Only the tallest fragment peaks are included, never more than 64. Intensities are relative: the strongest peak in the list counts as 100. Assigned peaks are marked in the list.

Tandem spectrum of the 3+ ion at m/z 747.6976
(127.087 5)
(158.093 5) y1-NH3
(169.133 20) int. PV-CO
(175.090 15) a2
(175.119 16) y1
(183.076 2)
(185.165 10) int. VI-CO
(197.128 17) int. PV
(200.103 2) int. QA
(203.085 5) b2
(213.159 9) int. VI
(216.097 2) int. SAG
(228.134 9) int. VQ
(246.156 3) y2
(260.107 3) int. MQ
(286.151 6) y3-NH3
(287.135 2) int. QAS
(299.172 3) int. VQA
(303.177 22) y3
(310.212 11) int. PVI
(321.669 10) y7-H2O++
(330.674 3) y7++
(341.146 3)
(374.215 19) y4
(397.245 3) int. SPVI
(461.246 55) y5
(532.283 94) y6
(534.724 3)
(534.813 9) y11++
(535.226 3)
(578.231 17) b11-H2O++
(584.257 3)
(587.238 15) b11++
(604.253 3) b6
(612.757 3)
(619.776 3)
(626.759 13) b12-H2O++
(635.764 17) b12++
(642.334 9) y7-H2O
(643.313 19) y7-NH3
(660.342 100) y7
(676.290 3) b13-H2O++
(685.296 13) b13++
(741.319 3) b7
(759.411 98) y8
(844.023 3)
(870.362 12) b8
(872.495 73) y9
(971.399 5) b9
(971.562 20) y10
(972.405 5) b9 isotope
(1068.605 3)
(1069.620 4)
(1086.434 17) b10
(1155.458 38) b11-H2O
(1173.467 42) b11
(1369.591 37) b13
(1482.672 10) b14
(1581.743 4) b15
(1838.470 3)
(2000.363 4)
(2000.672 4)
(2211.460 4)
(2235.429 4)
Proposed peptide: AMMQAAHETDSPVIVQASAGAR
Posterior probability: 99%
Lower-ranked matches: none close
Chemical formula: C92H153N29O32S2; Calculated monoisotopic mass: 2240.0678 Da; Error: +1.4 ppm; Matched intensity: 94%; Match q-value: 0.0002; Source protein: Fructose-1,6-bisphosphate aldolase (THSYN_04835, A0A2K8U429); Species: Candidatus Thiodictyon; Precursor neutral mass: 2240.071 Da

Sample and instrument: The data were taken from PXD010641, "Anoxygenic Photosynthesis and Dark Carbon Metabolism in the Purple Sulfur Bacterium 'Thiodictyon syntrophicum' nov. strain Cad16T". The material is from Candidatus Thiodictyon syntrophicum str. Cad16. Sample details: strain: Cad16T; genome: GCA_002813775.1; material: cells from in situ dialysis bag culture; medium: autotrophic Pfennig's medium II; setting: Lake Cadagno chemocline, in situ. The digestion used trypsin. Spectra were acquired by HCD fragmentation; the instrument was Q Exactive.